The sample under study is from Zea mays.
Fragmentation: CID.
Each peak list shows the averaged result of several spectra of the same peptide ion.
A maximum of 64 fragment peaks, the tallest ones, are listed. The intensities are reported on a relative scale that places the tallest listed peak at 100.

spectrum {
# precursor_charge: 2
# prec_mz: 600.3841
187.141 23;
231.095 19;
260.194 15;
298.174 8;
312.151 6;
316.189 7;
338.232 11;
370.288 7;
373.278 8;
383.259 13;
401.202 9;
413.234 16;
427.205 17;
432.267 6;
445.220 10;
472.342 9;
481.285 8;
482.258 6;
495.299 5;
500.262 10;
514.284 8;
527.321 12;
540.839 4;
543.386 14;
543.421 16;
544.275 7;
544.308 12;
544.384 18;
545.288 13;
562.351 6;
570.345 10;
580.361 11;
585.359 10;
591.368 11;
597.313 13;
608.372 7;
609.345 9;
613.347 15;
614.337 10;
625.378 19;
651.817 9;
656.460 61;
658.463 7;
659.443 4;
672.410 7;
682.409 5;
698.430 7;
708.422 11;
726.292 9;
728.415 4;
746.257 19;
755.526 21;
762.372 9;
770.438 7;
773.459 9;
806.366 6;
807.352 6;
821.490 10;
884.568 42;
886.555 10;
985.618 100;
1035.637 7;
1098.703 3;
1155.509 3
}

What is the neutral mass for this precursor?
1198.754 Da. Working: subtract the proton mass 1.00728 from the m/z, then multiply by 2.

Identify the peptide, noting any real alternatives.
TLTEVLAVLLK
Conf.: 0.99
Lower-ranked matches: none

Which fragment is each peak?
y9+ (985.618), y6+ (656.460), y8+ (884.568), a2+ (187.141), y7+ (755.526), internal TE (231.095), b4-H2O+ (427.205), internal EVLA (413.234), y2+ (260.194), y5+ (543.386), internal VLAV (383.259), b5+ (544.308), precursor-H2O++ (591.368), b4+ (445.220), y4+ (472.342), b3-H2O+ (298.174), y3+ (373.278), b3+ (316.189), b10-H2O+ (1035.637), y10-H2O++ (540.839), b7+ (728.415), y10+ (1098.703)

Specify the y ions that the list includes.
y2, y3, y4, y5, y6, y7, y8, y9 and y10.

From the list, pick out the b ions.
b3, b4, b5 and b7.

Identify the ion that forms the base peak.
m/z 985.618 is identified as y9+, representing the last 9 residues (TEVLAVLLK), charge 1+.